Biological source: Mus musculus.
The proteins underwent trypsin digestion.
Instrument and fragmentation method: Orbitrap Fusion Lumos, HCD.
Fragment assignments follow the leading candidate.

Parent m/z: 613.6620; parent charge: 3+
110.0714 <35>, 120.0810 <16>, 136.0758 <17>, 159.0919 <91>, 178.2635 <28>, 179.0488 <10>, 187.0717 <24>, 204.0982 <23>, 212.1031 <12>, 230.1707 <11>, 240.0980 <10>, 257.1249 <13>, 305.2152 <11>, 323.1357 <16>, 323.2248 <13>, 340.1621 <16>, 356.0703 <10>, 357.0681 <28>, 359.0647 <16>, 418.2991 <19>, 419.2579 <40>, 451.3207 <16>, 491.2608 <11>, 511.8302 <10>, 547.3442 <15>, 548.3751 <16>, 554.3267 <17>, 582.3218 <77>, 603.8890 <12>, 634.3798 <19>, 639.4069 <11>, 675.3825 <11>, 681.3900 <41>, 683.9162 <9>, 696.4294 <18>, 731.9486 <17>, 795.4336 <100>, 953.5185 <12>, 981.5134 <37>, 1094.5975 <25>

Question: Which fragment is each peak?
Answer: 204.0982 y2 +AN, 419.2579 b1 +(+304.21)-N, 582.3218 b2 +Y, 681.3900 b3 +V, 795.4336 b4 +N, 981.5134 b5 +W, 1094.5975 b6 +I, 187.0717 y2-17, 257.1249 y3-18, 554.3267 a2, 953.5185 a5, 136.0758 immonium Y, 159.0919 immonium W, 305.2152 whole tag

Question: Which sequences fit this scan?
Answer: (+304.21)-NYVNWIQQTIAAN - 99%

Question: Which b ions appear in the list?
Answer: b1, b2, b3, b4, b5 and b6.